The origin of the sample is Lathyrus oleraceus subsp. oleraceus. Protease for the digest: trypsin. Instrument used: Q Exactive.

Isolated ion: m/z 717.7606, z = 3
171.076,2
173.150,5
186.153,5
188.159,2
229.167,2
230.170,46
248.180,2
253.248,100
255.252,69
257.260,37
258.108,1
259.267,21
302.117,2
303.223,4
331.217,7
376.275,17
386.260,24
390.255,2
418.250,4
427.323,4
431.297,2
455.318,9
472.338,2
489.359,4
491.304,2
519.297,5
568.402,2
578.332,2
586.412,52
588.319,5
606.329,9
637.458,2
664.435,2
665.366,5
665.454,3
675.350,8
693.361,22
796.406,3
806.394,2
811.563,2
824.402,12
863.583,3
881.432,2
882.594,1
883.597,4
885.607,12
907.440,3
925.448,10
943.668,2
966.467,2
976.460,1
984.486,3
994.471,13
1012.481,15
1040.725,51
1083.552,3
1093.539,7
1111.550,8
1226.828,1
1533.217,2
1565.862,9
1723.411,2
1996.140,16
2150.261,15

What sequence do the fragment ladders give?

Converting the precursor at m/z 717.7606 (3+) to neutral mass gives 2150.260 Da.

Reading from the C-terminal end, the y series starts at water plus a proton (19.018):
y1 376.275: +357.257 = K(+229.16)
y2 489.359: +113.084 = L/I
y3 586.412: +97.053 = P
y4 943.668: +357.256 = K(+229.16)
y5 1040.725: +97.057 = P
y7 1226.828: +186.103 = a gap that could be S + V
Between the last y ion and the whole peptide (MH+): 924.44 = a gap, left open

b series, reading in from the N-terminus, initial value a proton (1.007):
b1 331.217: +330.210 = T with the terminal +229.16
b2 418.250: +87.033 = S
b3 519.297: +101.047 = T
b4 606.329: +87.032 = S
b5 693.361: +87.032 = S
b6 824.402: +131.041 = M
b7 925.448: +101.046 = T
b8 1012.481: +87.033 = S
b9 1111.550: +99.069 = V
b11 1565.862: +454.312 = a gap that could be K(+229.16) + P
The whole peptide (MH+ - H2O) lies 567.39 above the last b ion, matching a gap, left open

Peptide match (+229.16)-TSTSSMTSVPK(+229.16)PLK(+229.16); calc. mass 2150.259 Da. Note that the steps do not separate L from I.

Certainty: 99%
Peaks accounted for: {"376.275": "y1", "489.359": "y2", "586.412": "y3", "943.668": "y4", "472.338": "y4^2", "1040.725": "y5", "1226.828": "y7", "664.435": "y8^2", "331.217": "b1", "418.250": "b2", "519.297": "b3", "606.329": "b4", "693.361": "b5", "824.402": "b6", "925.448": "b7", "1012.481": "b8", "1111.550": "b9", "1565.862": "b11", "568.402": "y3-18", "588.319": "b4-18", "675.350": "b5-18", "806.394": "b6-18", "907.440": "b7-18", "994.471": "b8-18", "1093.539": "b9-18", "303.223": "a1", "390.255": "a2", "491.304": "a3", "578.332": "a4", "665.366": "a5", "796.406": "a6", "984.486": "a8", "1083.552": "a9", "665.454": "internal PK(+229.16)PL", "230.170": "whole tag"}